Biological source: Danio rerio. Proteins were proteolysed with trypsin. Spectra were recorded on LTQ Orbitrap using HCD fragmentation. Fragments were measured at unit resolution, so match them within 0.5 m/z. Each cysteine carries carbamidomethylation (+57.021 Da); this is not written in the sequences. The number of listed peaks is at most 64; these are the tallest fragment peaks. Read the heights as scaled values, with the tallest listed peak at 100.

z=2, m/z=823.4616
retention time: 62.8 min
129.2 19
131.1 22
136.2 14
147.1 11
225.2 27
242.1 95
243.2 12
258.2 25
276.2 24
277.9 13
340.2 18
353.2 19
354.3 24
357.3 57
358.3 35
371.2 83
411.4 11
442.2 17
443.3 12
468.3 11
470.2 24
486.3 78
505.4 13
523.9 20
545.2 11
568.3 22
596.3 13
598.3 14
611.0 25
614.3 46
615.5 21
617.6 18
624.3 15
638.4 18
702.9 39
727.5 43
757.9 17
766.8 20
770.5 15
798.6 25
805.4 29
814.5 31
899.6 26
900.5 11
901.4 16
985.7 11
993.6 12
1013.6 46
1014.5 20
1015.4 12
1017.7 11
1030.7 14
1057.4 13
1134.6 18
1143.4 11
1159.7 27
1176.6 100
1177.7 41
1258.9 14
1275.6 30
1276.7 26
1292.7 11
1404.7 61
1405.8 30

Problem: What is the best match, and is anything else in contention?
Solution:
- LQEVYNTAIKPLEK, probability 99%

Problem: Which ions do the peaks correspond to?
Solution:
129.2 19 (y1-H2O)
131.1 22 (unassigned)
136.2 14 (Y immonium)
147.1 11 (y1)
225.2 27 (b2-NH3)
242.1 95 (b2)
243.2 12 (unassigned)
258.2 25 (y2-H2O)
276.2 24 (y2)
277.9 13 (unassigned)
340.2 18 (unassigned)
353.2 19 (b3-H2O)
354.3 24 (b3-NH3)
357.3 57 (unassigned)
358.3 35 (unassigned)
371.2 83 (b3)
411.4 11 (unassigned)
442.2 17 (a4)
443.3 12 (unassigned)
468.3 11 (y4-H2O)
470.2 24 (b4)
486.3 78 (y4)
505.4 13 (unassigned)
523.9 20 (unassigned)
545.2 11 (unassigned)
568.3 22 (unassigned)
596.3 13 (y5-H2O)
598.3 14 (unassigned)
611.0 25 (unassigned)
614.3 46 (y5)
615.5 21 (y5+i)
617.6 18 (unassigned)
624.3 15 (unassigned)
638.4 18 (y11²⁺)
702.9 39 (y12²⁺)
727.5 43 (y6)
757.9 17 (unassigned)
766.8 20 (unassigned)
770.5 15 (unassigned)
798.6 25 (y7)
805.4 29 (unassigned)
814.5 31 (p-H2O²⁺)
899.6 26 (y8)
900.5 11 (y8+i)
901.4 16 (b8-H2O)
985.7 11 (unassigned)
993.6 12 (unassigned)
1013.6 46 (y9)
1014.5 20 (unassigned)
1015.4 12 (unassigned)
1017.7 11 (unassigned)
1030.7 14 (unassigned)
1057.4 13 (unassigned)
1134.6 18 (unassigned)
1143.4 11 (unassigned)
1159.7 27 (unassigned)
1176.6 100 (y10)
1177.7 41 (y10+i)
1258.9 14 (unassigned)
1275.6 30 (y11)
1276.7 26 (y11+i)
1292.7 11 (unassigned)
1404.7 61 (y12)
1405.8 30 (y12+i)

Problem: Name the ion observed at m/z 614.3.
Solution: The peak at m/z 614.3 comes from y5, that is, the last 5 residues (KPLEK), charge 1+.

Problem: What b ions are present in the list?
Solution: b2, b3 and b4.

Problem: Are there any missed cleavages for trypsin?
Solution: The peptide contains none.

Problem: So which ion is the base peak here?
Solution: That's y10 at m/z 1176.6, in other words the last 10 residues (YNTAIKPLEK), charge 1+.